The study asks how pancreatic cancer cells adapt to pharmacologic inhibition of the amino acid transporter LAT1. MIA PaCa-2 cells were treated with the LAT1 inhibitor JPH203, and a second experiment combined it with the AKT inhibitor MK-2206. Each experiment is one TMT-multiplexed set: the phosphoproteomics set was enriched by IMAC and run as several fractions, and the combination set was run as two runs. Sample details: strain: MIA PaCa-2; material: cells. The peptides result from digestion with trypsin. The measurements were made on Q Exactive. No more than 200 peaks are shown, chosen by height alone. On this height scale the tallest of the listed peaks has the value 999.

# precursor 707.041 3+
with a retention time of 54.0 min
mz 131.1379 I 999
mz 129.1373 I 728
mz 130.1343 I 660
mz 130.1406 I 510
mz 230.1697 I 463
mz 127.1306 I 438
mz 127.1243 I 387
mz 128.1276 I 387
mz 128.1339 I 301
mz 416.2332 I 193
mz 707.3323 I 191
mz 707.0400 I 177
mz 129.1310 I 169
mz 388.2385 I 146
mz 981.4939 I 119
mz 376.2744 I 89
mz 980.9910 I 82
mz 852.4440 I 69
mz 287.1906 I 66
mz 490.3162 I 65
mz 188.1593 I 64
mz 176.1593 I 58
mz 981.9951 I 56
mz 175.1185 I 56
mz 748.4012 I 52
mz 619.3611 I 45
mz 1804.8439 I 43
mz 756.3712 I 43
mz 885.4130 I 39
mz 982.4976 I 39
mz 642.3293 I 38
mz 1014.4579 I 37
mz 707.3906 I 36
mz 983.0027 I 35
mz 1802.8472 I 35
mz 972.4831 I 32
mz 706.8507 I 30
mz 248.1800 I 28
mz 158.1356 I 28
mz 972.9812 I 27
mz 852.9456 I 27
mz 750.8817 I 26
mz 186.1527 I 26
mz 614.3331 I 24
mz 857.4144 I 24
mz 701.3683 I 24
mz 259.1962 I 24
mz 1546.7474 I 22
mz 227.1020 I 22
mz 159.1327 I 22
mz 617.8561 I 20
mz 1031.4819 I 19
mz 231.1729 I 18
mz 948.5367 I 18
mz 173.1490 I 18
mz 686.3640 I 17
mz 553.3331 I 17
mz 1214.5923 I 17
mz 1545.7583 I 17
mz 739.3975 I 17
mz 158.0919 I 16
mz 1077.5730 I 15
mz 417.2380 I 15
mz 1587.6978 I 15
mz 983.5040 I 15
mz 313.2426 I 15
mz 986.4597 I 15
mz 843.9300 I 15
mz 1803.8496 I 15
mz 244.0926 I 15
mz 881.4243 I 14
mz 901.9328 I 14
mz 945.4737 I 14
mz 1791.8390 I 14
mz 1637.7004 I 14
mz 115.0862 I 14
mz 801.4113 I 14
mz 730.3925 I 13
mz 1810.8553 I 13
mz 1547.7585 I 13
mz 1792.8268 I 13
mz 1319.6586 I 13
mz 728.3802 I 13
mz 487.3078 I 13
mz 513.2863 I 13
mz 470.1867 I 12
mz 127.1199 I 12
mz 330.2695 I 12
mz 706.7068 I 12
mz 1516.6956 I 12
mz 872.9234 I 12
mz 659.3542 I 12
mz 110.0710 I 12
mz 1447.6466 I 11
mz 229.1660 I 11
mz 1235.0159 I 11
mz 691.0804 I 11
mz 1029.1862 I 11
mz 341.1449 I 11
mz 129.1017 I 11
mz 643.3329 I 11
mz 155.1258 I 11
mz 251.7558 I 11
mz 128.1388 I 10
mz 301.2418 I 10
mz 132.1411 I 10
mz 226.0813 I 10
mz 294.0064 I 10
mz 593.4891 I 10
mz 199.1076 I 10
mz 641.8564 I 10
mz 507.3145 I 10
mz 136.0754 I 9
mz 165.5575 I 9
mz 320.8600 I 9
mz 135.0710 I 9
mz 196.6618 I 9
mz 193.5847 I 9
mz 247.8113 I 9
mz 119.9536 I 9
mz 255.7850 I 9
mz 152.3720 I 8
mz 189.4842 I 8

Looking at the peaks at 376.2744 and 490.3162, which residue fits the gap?
The spacing comes out at 114.0418. That corresponds to asparagine (N), residue mass 114.0429.

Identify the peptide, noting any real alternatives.
[TMT6plex]-GEPENEEK[TMT6plex]EENK[TMT6plex] (prob. 0.99)

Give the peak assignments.
127.12 = reporter ion | 127.12 = reporter ion | 127.13 = reporter ion | 128.13 = reporter ion | 128.13 = reporter ion | 128.14 = reporter ion | 129.13 = reporter ion | 129.14 = reporter ion | 130.13 = reporter ion | 130.14 = reporter ion | 131.14 = reporter ion | 132.14 = reporter ion 13C | 230.17 = tag ion | 231.17 = tag ion 13C | 259.20 = a1+ | 287.19 = b1+ | 341.14 = int. PEN | 376.27 = y1+ | 388.24 = a2+ | 416.23 = b2+ | 417.24 = b2+ 13C | 470.19 = int. EPEN | 490.32 = y2+ | 513.29 = b3+ | 553.33 = y5++ | 614.33 = a4+ | 617.86 = y6++ | 619.36 = y3+ | 642.33 = b4+ | 643.33 = b4+ 13C | 686.36 = b8++ | 701.37 = precursor-NH3+++ | 707.04 = precursor+++ | 728.38 = a5+ | 730.39 = y4-H2O+ | 739.40 = y8++ | 748.40 = y4+ | 750.88 = b9++ | 756.37 = b5+ | 843.93 = y10-NH3++ | 852.44 = y10++ | 852.95 = y10++ 13C | 857.41 = a6+ | 885.41 = b6+ | 986.46 = a7+ | 1014.46 = b7+

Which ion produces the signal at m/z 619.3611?
At m/z 619.3611: y3+, corresponding to the last 3 residues (ENK), charge 1+.

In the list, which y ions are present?
y1, y2, y3, y4, y5, y6, y8 and y10.

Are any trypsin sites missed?
Cleavage did not occur after K8; the total is 1.